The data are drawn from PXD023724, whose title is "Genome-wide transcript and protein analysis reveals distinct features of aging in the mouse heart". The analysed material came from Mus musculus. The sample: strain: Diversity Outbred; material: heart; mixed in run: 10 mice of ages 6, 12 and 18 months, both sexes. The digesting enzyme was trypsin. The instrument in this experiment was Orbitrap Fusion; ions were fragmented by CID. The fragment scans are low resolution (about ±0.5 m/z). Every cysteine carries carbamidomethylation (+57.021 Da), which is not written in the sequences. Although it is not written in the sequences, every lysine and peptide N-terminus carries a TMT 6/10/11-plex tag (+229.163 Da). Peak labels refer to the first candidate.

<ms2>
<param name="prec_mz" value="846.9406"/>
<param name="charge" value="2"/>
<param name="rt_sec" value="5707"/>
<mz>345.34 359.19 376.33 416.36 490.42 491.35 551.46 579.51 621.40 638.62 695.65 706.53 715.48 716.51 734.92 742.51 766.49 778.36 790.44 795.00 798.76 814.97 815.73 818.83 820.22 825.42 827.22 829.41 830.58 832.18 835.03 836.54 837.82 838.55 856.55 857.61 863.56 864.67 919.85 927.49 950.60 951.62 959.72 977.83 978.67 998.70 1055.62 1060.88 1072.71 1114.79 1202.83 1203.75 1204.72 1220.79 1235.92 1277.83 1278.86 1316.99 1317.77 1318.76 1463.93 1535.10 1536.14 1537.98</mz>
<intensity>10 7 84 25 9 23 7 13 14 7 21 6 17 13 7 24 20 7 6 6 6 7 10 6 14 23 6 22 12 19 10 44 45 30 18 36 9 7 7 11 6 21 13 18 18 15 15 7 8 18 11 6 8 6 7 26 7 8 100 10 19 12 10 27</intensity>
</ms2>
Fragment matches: {"y1 +K": 376.33, "y2 +N(deam)": 491.35, "y3 +F": 638.62, "y4 +G": 695.65, "y5 +A": 766.49, "y7 +NA": 951.62, "y8 +Y": 1114.79, "y9 +Y": 1277.83, "b1 +W": 416.36, "b2 +Y": 579.51, "b3 +Y": 742.51, "b4 +N": 856.55, "b5 +A": 927.49, "b6 +A": 998.70, "b7 +G": 1055.62, "b8 +F": 1202.83, "b9 +N(deam)": 1317.77, "y3-NH3": 621.40, "a2": 551.46, "b8 iso1": 1203.75, "y9 iso1": 1278.86, "b9 iso1": 1318.76}
Candidate: WYYNAAGFN(deam)K
Confidence: 99%
Other candidates: none found
Modified residues: deamidation on N9 | Error: -2.8 ppm | Backbone bonds with an ion: 9 of 9 | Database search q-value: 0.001 | Protein match: Cytochrome b-c1 complex subunit 7 (Uqcrb, Q9D855) | Residues: 20-29